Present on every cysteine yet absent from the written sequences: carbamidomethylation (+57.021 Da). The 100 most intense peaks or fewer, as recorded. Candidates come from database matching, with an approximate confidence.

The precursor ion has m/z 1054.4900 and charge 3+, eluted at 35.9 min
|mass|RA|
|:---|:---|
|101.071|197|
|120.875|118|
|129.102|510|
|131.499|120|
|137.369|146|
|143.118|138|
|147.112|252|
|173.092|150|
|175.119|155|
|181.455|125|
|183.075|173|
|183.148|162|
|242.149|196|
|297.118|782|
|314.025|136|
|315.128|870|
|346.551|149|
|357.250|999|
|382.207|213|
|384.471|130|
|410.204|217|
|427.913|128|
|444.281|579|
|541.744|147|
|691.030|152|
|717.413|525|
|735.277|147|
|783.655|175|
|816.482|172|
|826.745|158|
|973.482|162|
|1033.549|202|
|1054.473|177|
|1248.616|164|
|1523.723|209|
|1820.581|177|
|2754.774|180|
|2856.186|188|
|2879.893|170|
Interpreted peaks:
- y1, 147.11
- y3, 357.25
- y4, 444.28
- y7, 717.41
- y8, 816.48
- y12, 1248.62
- y15, 1523.72
- b3, 315.13
- y1-H2O, 129.10
- b2-H2O, 183.08
- b3-H2O, 297.12
- b4-H2O, 410.20
- a2, 173.09
- int LQ, 242.15
- Imm-Q, 101.07
ID: EANLQQNEEKNHSDSSTSESEVSSVSPLK isolated at M+1
Confidence in the match: 85%
Intensity explained: 61%
Backbone bonds with an ion: 8 of 28
Protein match: Serine/threonine-protein phosphatase 4 regulatory subunit 2 (PPP4R2, Q9NY27)
Position in protein: 201-229

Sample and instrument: Organism of origin: Homo sapiens. The sample: strain: HUVEC (primary human umbilical vein endothelial cells); material: endothelial cells; treatment: interleukin 1-beta; extract: nuclear protein fraction; method: label-free DDA, Q Exactive. The proteins had been digested by trypsin. Method used for fragmentation: HCD.